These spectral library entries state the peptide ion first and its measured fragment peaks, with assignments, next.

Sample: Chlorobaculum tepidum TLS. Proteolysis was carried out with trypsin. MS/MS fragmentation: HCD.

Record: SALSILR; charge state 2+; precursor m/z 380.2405
180.597:2
183.112:3 [LS-H2O internal]
185.128:2 [AL internal]
185.165:2
197.129:2
199.180:5 [IL-CO internal]
201.123:13 [LS internal]
217.081:2
227.139:3
227.175:5 [IL internal]
228.170:2
235.926:2
237.123:2
238.502:2
244.166:5 [a3+]
251.047:2
251.103:3
252.097:2
253.164:3
254.150:2 [b3-H2O+]
255.145:3
260.198:2
271.176:27 [y2-NH3+]
273.427:2
283.140:2
288.203:15 [y2+]
296.197:8 [LSI-H2O internal]
306.199:2
309.237:2
314.207:4 [LSI internal]
341.183:2 [b4-H2O+]
360.724:2
371.617:2
384.261:3 [y3-NH3+]
401.287:21 [y3+]
411.197:2
471.293:3 [y4-NH3+]
488.319:100 [y4+]
498.303:4
499.299:6
583.393:6 [y5-H2O+]
597.914:2
601.403:64 [y5+]
672.437:5 [y6+]
Assignment confidence: high, 99%

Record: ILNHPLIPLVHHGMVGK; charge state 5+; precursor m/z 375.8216
183.140:5
183.149:100
185.165:5
186.124:21 [y2-H2O+]
187.107:9 [y2-NH3+]
195.087:25
199.180:29 [a2+]
202.108:5
204.134:78 [y2+]
207.087:10
209.139:9
211.134:6
211.144:75
217.629:5
220.108:12
223.084:6
224.114:14
227.175:10 [b2+]
235.083:41
235.119:32
237.134:19
247.130:7
252.109:50
258.098:14
274.171:25
275.125:33
280.104:8
298.134:5
302.198:5
303.203:24 [y3+]
304.177:8
308.118:20
308.202:6
310.212:7 [PLV internal]
314.137:5
314.665:12 [y6++]
321.179:14
324.228:7 [PLI internal]
326.128:26 [HGM internal]
330.192:20
330.713:10
331.151:5
332.209:7
344.709:5 [b6++]
347.183:20
348.166:19
348.203:9 [HPL internal]
349.163:13 [NHP internal]
350.219:12 [LVH internal]
360.144:6
365.193:63 [LNH internal]
374.192:8 [VHH internal]
378.214:8
378.511:5
383.194:22 [y7++]
397.202:12
417.226:5
419.277:6
425.197:20 [HGMV internal]
432.728:10 [y8++]
433.255:9
434.249:27
445.219:8
447.270:11 [PLVH internal]
450.282:11 [a4+]
462.246:34 [LNHP internal]
463.185:9 [HHGM internal]
478.277:13 [b4+]
482.219:8
489.271:9 [y9++]
491.264:36 [y5+]
500.228:11
510.746:5
530.308:7
537.798:16 [y10++]
547.335:30 [a5+]
556.333:5
558.304:13 [b5-NH3+]
562.255:13
572.296:7
575.330:56 [b5+]
584.328:7 [PLVHH internal]
610.314:9
628.323:54 [y6+]
641.351:17 [PLVHHG internal]
660.418:12 [a6+]
661.322:8
688.414:36 [b6+]
744.395:6
765.382:23 [y7+]
772.392:13
801.499:7 [b7+]
864.450:19 [y8+]
871.462:8
977.534:6 [y9+]
1002.560:7
1002.691:8
1074.588:9 [y10+]
1190.723:5
1888.239:5
Assignment confidence: high, 99%

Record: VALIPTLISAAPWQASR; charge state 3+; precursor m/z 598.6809
181.097:14 [PT-H2O internal]
189.216:9
199.107:14 [PT internal]
199.180:16
211.144:15 [IP internal]
228.133:13
254.993:10
284.197:36 [b3+]
294.181:18
323.895:11
369.286:17 [a4+]
372.692:23 [y6++]
383.295:12
397.280:21 [b4+]
416.128:12
425.274:14 [LIPT internal]
461.246:19 [y4+]
478.089:12
485.236:20
614.350:22
671.619:15
672.311:13
713.181:12
743.498:14
744.379:100 [y6+]
815.416:20 [y7+]
886.449:17 [y8+]
973.484:51 [y9+]
1003.367:14
1086.566:26 [y10+]
1183.872:14
1460.161:14
1513.061:16
Assignment confidence: high, 99%

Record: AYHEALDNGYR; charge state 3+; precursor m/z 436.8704
186.938:6
193.097:12 [GY-CO internal]
196.360:5
199.180:40
207.113:13 [a2+]
207.423:6
210.950:9
211.782:7
212.066:8
216.843:7
217.095:7 [b2-H2O+]
219.283:5
221.092:11 [GY internal]
227.175:11
227.293:5
227.308:6
227.656:6
231.076:6
237.609:8
249.099:9 [HE-H2O internal]
267.108:32 [HE internal]
271.142:8
272.629:38
273.087:11
284.103:13
285.139:28
286.627:8 [b5++]
290.113:15
294.150:7
295.103:6
301.129:29 [YH internal]
320.136:29 [HEA-H2O internal]
320.658:14
329.171:28
335.136:8 [NGY internal]
338.146:23 [HEA internal]
338.182:34 [y2+]
354.157:18 [b3-H2O+]
372.167:63 [b3+]
387.131:14
395.204:100 [y3+]
398.241:7
405.141:9
407.680:8
409.183:8
430.171:22 [YHE internal]
440.228:15
455.261:11
473.215:11 [a4+]
474.212:6
475.193:12
483.200:9 [b4-H2O+]
492.220:42 [y4-NH3+]
501.209:85 [b4+]
509.247:97 [y4+]
519.260:22
526.241:12
544.252:20 [a5+]
554.235:12 [b5-H2O+]
558.519:7
566.295:12
572.247:82 [b5+]
584.305:27
589.236:29
607.247:64 [y5-NH3+]
624.273:62 [y5+]
630.287:9
648.301:23
685.331:15 [b6+]
697.388:14
702.313:7
729.319:10
761.387:11
800.360:11 [b7+]
866.135:7
902.399:12
945.443:8
1001.380:8
Assignment confidence: high, 99%

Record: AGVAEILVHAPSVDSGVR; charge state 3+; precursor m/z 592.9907
181.108:6 [HA-CO internal]
183.112:9
183.148:5
197.128:8
199.181:5
201.087:13 [AE internal]
201.123:7
209.103:21 [HA internal]
212.102:26
215.139:8 [EI-CO internal]
228.134:23 [b3+]
230.114:6
242.149:5
243.133:9 [EI internal]
249.159:5
267.853:4
299.062:5
299.172:6 [b4+]
301.187:5
306.213:4
308.173:6 [VHA internal]
314.171:22 [AEI internal]
332.452:5
350.219:7 [LVH internal]
355.070:20
360.775:6
397.152:4
408.716:5 [y8++]
418.241:28 [y4+]
427.255:11 [AEIL internal]
447.257:9
453.888:5
486.254:5
512.762:14 [y10++]
513.264:14 [y10++ M+1]
526.325:9
532.323:8
533.266:7 [y5+]
534.341:6
608.341:17
618.837:8 [y12++]
630.728:4
663.383:15
675.381:8 [y13++]
682.378:5
683.381:6
688.396:8
689.398:9
719.368:5 [y7+]
734.422:8
739.904:9 [y14++]
755.408:16
775.420:19 [y15++]
816.421:100 [y8+]
852.456:7
856.456:43
887.457:62 [y9+]
955.523:12
981.503:6
982.320:5
1002.096:6
1002.210:7
1024.516:54 [y10+]
1094.578:5
1123.579:18 [y11+]
1493.861:5
Assignment confidence: high, 99%

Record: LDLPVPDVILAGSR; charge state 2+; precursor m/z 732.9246
183.113:1
183.149:2 [LP-CO internal]
185.165:1
186.087:1
187.144:3
197.128:11 [PV internal]
198.087:1
201.123:4 [a2+]
211.144:6 [LP internal]
212.103:2
213.087:5 [PD internal]
215.139:2
229.118:11 [b2+]
230.114:2
235.107:1
243.080:2
244.166:1
257.161:2
260.106:9
262.086:1
268.166:1
274.187:2
288.135:1
298.120:1
310.212:3 [LPV internal]
311.173:1
312.155:6 [VPD internal]
317.128:1
319.173:2 [y3+]
325.188:1
326.171:4 [DLP internal]
333.123:2
342.202:3 [b3+]
343.143:5
350.135:2
354.167:5
360.852:1
361.155:4
374.210:1
390.210:5 [y4+]
393.250:1
396.249:1
397.247:2
425.240:10 [DLPV internal]
428.234:1
430.277:14
439.255:4 [b4+]
456.227:2
464.267:11 [y9++]
474.237:2
503.294:5 [y5+]
510.329:3 [a5+]
513.801:2 [y10++]
538.324:4 [b5+]
545.304:8
546.260:2
575.266:1
609.361:1 [PDVILA internal]
616.379:6 [y6+]
618.869:2 [y12++]
644.373:11
669.369:1
671.203:1
715.445:16 [y7+]
757.456:12
796.361:2
807.401:1
807.896:2
830.473:6 [y8+]
852.362:2
870.541:9
880.385:2
905.459:4
927.525:100 [y9+]
940.975:2
953.578:2
994.476:1
1026.592:8 [y10+]
1067.616:2
1123.646:43 [y11+]
1131.617:1
1138.656:4
1188.565:1
1202.666:2
1236.741:2 [y12+]
Assignment confidence: high, 99%